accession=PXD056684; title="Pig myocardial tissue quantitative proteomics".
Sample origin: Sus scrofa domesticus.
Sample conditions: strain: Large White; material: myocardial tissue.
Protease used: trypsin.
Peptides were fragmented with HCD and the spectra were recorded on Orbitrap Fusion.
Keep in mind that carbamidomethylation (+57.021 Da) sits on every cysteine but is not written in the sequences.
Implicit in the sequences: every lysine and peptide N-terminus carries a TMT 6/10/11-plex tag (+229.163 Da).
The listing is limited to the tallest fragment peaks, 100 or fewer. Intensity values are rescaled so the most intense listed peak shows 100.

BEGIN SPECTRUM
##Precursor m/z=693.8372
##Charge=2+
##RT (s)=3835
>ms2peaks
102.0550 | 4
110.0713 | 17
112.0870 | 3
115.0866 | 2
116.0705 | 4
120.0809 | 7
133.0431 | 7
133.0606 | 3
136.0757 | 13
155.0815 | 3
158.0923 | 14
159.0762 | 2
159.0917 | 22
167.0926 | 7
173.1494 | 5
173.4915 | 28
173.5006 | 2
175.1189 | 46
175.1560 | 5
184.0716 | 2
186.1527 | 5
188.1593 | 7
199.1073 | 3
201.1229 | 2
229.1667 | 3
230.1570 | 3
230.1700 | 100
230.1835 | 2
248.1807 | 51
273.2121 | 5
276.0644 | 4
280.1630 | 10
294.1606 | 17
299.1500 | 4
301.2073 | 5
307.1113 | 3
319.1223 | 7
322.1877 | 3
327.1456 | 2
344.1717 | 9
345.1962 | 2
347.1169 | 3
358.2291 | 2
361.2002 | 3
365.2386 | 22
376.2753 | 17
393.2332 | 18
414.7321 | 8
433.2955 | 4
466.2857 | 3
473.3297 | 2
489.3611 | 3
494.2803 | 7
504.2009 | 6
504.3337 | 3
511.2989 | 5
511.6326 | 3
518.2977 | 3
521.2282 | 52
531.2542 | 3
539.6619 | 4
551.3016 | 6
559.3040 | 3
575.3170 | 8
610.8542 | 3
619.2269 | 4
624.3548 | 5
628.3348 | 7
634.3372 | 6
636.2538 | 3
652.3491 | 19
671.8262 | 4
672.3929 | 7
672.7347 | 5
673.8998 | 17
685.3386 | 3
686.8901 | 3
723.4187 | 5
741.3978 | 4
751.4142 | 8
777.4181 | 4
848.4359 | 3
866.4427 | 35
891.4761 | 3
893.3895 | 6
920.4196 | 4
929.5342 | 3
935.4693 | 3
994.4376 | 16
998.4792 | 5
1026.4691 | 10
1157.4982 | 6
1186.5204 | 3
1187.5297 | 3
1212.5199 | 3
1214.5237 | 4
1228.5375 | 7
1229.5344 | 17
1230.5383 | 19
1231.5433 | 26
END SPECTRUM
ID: YTGTVDCWR - 99%
Modified residues: only the fixed ones | Molecular formula: C58[13C]4H92N15[15N]O18S | Calculated mass: 1385.6601 Da | Mass error: -0.2 ppm | Share of listed intensity explained: 50% | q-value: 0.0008 | Peptide ends: one end was not made by the enzyme
Matched peaks: [(112.0870, "immonium R-NH3"), (133.0431, "immonium C(cam)"), (136.0757, "immonium Y"), (158.0923, "y(1)-NH3"), (159.0917, "immonium W"), (175.1189, "y(1)"), (230.1700, "whole tag"), (344.1717, "y(2)-NH3"), (361.2002, "y(2)"), (365.2386, "a(1)"), (393.2332, "b(1)"), (466.2857, "a(2)"), (494.2803, "b(2)"), (504.2009, "y(3)-NH3"), (521.2282, "y(3)"), (551.3016, "b(3)"), (619.2269, "y(4)-NH3"), (624.3548, "a(4)"), (634.3372, "b(4)-H2O"), (636.2538, "y(4)"), (652.3491, "b(4)"), (723.4187, "a(5)"), (751.4142, "b(5)"), (848.4359, "b(6)-H2O"), (866.4427, "b(6)"), (893.3895, "y(7)"), (994.4376, "y(8)"), (998.4792, "a(7)"), (1026.4691, "b(7)")]